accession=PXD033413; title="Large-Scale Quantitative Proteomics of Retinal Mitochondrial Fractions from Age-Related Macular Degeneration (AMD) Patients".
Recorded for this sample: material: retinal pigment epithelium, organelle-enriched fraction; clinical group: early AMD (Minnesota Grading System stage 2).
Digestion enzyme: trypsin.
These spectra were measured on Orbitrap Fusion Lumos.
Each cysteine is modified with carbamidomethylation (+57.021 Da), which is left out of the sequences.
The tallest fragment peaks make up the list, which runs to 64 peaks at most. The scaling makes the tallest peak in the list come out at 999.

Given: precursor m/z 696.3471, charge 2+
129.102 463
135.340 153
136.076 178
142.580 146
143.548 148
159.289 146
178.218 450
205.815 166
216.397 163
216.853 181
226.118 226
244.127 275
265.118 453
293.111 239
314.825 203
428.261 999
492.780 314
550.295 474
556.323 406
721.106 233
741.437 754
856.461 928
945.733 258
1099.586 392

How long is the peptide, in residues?
12 amino acid residues.

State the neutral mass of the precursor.
A neutral mass of 1390.680 Da follows from (m/z − 1.00728) × 2.

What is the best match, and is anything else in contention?
YEDKDGKQPVGR (99%)

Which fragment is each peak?
136.076 -> imm Y, 226.118 -> internal QP, 244.127 -> internal DK, 265.118 -> a2, 293.111 -> b2, 428.261 -> y4, 492.780 -> y9++, 550.295 -> y10++, 556.323 -> y5, 741.437 -> y7, 856.461 -> y8, 1099.586 -> y10